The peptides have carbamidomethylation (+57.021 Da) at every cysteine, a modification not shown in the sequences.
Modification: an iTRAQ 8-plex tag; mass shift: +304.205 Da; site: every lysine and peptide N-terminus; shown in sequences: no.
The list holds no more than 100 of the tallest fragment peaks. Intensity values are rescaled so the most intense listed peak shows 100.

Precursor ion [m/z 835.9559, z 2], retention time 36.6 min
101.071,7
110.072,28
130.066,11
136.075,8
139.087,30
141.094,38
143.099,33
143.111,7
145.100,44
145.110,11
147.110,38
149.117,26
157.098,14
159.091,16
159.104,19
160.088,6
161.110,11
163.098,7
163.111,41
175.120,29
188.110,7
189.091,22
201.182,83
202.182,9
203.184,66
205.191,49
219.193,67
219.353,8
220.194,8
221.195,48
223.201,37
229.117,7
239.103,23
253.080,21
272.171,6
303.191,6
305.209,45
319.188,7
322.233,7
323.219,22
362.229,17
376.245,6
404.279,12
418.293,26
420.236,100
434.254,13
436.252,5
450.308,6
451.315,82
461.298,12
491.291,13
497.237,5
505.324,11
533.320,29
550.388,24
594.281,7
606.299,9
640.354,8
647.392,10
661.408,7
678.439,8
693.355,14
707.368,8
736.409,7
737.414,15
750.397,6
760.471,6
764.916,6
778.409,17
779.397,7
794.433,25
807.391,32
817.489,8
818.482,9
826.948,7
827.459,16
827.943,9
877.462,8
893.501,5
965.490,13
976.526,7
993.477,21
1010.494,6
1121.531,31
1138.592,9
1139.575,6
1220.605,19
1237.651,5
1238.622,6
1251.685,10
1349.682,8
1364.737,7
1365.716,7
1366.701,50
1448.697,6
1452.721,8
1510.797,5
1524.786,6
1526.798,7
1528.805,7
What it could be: {"DICNWQVK": "very high, 99%"}
Modified residues: only the fixed ones; Calculated mass: 1669.9071 Da; Precursor error: -5.9 ppm; Intensity explained: 27%; Bond coverage: 7 of 7; Organism: Penaeus vannamei; Stretches of unproven order: none
Marked peaks: y1 +K 451.32, y2 +V 550.39, y3 +Q 678.44, y6 +CNW 1138.59, y7 +I 1251.69, b1 +D 420.24, b2 +I 533.32, b3 +C 693.36, b4 +N 807.39, b5 +W 993.48, b6 +Q 1121.53, b7 +V 1220.61, y3-NH3 661.41, a2 505.32, a4 779.40, prec-H2O++ 826.95, prec-NH3++ 827.46, imm Q 101.07, imm W 159.09, intact tag 305.21

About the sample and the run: Derived from Penaeus vannamei. Conditions of this sample: material: hepatopancreas; treatment: white spot syndrome virus infection; time: 12 h post infection. The proteins had been digested by trypsin. Recorded on Q Exactive HF.